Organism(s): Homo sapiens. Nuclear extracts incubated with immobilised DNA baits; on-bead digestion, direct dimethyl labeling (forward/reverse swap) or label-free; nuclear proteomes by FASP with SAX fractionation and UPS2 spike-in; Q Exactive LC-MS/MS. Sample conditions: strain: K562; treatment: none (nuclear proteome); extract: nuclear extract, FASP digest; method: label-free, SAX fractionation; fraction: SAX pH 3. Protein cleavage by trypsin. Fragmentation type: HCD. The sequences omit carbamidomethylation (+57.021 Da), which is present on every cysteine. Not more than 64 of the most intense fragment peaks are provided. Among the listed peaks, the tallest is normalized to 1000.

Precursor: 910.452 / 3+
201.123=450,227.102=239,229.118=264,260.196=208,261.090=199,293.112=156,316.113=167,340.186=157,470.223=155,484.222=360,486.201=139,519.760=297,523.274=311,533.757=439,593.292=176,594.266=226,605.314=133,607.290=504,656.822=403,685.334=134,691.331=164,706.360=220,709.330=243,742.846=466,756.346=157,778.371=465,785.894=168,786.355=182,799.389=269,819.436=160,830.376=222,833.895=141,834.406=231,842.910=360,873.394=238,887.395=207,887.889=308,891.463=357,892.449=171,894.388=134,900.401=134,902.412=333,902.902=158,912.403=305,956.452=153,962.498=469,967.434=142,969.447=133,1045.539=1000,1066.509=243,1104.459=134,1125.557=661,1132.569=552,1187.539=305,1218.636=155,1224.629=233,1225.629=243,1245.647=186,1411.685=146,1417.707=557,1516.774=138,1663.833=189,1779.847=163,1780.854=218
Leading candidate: KDTSNHFHVFVGDLSPEITTEDIK (almost certain)
Modifications: none | Formula: C121H185N31O41 | Calculated mass: 2728.3344 Da | Explained intensity: 50% | Bonds covered: 13 of 23 | Neutral mass: 2728.334 Da | Order not shown by the fragments: K1-F7, P16-E17, T20-D22, I23-K24
Annotation:
m/z 1045.539: y9
m/z 1417.707: y13
m/z 1132.569: y10
m/z 607.290: b10^2
m/z 742.846: b13^2
m/z 201.123: internal LS
m/z 533.757: b9^2
m/z 656.822: b11^2
m/z 484.222: b8^2
m/z 842.910: b15^2
m/z 523.274: y9^2
m/z 799.389: b14^2
m/z 229.118: internal DL
m/z 1066.509: b9
m/z 227.102: b2-NH3
m/z 830.376: b7
m/z 706.360: y6
m/z 260.196: y2
m/z 1663.833: y15
m/z 1245.647: y11
m/z 819.436: y7
m/z 340.186: internal PEI
m/z 967.434: b8
m/z 833.895: b15-H2O^2
m/z 1516.774: y14
m/z 685.334: b12^2
m/z 605.314: y5